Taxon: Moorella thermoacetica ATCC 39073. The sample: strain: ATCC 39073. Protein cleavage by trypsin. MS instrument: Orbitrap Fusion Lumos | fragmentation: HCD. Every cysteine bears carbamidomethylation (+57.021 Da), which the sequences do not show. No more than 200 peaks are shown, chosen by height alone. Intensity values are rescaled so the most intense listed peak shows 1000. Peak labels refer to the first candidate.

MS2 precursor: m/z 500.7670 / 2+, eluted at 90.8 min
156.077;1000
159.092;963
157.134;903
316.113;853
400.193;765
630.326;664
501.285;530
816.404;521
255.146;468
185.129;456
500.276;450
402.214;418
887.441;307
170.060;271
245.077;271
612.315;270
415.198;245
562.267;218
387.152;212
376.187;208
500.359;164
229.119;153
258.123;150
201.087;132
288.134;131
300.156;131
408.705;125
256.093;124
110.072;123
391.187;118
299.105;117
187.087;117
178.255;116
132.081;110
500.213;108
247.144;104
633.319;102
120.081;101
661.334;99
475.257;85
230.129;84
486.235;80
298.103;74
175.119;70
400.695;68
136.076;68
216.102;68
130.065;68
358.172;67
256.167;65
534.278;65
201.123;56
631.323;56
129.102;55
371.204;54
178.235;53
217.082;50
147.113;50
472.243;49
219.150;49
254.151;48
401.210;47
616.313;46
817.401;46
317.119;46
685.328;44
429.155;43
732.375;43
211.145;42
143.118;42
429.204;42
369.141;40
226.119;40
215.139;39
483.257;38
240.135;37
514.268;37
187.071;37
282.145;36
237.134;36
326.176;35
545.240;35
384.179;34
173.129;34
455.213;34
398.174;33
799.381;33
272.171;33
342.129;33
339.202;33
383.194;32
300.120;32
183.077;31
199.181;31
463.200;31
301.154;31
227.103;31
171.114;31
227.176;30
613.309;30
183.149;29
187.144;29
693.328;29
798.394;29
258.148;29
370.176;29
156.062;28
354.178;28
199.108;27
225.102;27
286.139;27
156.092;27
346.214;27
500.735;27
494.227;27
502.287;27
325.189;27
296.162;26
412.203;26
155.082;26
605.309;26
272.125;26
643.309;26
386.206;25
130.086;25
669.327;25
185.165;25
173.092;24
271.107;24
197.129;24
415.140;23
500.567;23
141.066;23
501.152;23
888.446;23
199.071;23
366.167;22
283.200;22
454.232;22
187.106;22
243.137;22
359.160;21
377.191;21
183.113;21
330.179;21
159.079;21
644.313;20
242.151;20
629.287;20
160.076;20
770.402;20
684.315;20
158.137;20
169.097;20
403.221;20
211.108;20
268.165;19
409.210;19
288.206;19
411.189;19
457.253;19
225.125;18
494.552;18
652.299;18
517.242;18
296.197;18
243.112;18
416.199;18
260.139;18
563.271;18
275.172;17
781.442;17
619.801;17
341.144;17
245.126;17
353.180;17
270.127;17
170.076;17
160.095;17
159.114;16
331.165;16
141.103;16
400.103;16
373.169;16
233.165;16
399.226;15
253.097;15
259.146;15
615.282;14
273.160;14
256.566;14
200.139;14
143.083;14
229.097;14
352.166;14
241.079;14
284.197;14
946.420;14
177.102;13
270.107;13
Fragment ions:
y1 +H	156.077
y2 +V	255.146
y3 +F	402.214
y5 +EV	630.326
y6 +W	816.404
y6^2	408.705
y7 +A	887.441
b2 +LA	185.129
b3 +W	371.204
y2-H2O	237.134
y5-H2O	612.315
y6-H2O	798.394
a2	157.134
internal EV-CO	201.123
internal EV-H2O	211.108
internal VF-CO	219.150
internal EV	229.119
internal AW-CO	230.129
internal VF	247.144
internal AW	258.123
internal VFV	346.214
internal EVF	376.187
internal WEV	415.198
internal EVFV	475.257
internal AWEV	486.235
internal WEVF	562.267
H immonium	110.072
F immonium	120.081
W immonium	159.092
a2 isotope	158.137
W immonium isotope	160.095
internal EVF isotope	377.191
y3 isotope	403.221
y6^2 isotope	409.210
internal WEV isotope	416.199
internal WEVF isotope	563.271
y5 isotope	631.323
y6 isotope	817.401
y7 isotope	888.446
Best match: LAWEVFVH [firm, 99%]
Mods: none
Theoretical neutral mass: 999.5178 Da
Share of listed intensity explained: 48%
Backbone bonds with an ion: 6 of 7
Order taken from the database: E4-V5